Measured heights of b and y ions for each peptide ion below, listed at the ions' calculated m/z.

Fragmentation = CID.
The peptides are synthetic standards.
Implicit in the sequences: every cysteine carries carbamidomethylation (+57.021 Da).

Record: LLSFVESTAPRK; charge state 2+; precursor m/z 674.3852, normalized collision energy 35
227.1754 (70) <b2+>
303.2139 (18) <y2+>
314.2074 (51) <b3+>
330.1954 (43) <y6++>
400.2667 (383) <y3+>
444.2509 (106) <y8++>
461.2758 (35) <b4+>
471.3038 (286) <y4+>
517.7851 (158) <y9++>
560.3442 (107) <b5+>
561.3011 (999) <y10++>
572.3515 (244) <y5+>
601.3324 (41) <b11++>
617.8431 (237) <y11++>
659.3835 (544) <y6+>
689.3868 (37) <b6+>
776.4189 (19) <b7+>
788.4261 (891) <y7+>
877.4666 (17) <b8+>
887.4945 (429) <y8+>
948.5037 (21) <b9+>
1034.5629 (135) <y9+>
1045.5564 (6) <b10+>
1121.5950 (382) <y10+>
1201.6576 (64) <b11+>
1234.6790 (13) <y11+>

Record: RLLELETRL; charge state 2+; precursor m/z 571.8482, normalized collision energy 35
270.1924 (14) <b2+>
288.2030 (10) <y2+>
313.2052 (1) <b5++>
316.1923 (1) <y5++>
377.7265 (2) <b6++>
380.7136 (1) <y6++>
383.2765 (34) <b3+>
389.2507 (807) <y3+>
428.2504 (7) <b7++>
437.2556 (2) <y7++>
493.7977 (49) <y8++>
512.3191 (213) <b4+>
518.2933 (50) <y4+>
625.4032 (117) <b5+>
631.3774 (184) <y5+>
754.4457 (999) <b6+>
760.4199 (47) <y6+>
855.4935 (60) <b7+>
873.5040 (102) <y7+>
986.5881 (88) <y8+>
1011.5945 (1) <b8+>

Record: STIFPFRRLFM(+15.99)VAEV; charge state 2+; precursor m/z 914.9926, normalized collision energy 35
302.1711 (16) <b3+>
318.1660 (19) <y3+>
417.2344 (15) <y4+>
425.2345 (23) <b7++>
449.2395 (20) <b4+>
503.2851 (47) <b8++>
546.2922 (52) <b5+>
559.8271 (57) <b9++>
564.2698 (20) <y5+>
633.3613 (67) <b10++>
642.3501 (32) <y10++>
690.8765 (53) <y11++>
693.3607 (16) <b6+>
706.8790 (122) <b11++>
711.3382 (84) <y6+>
756.4132 (61) <b12++>
764.4106 (62) <y12++>
791.9318 (112) <b13++>
820.9527 (25) <y13++>
824.4222 (999) <y7+>
849.4617 (126) <b7+>
856.4531 (921) <b14++>
871.4766 (67) <y14++>
980.5234 (34) <y8+>
1005.5629 (64) <b8+>
1118.6470 (30) <b9+>
1136.6245 (17) <y9+>
1265.7153 (14) <b10+>
1283.6929 (3) <y10+>
1380.7456 (7) <y11+>
1412.7507 (6) <b11+>
1511.8191 (16) <b12+>
1527.8141 (3) <y12+>
1582.8563 (3) <b13+>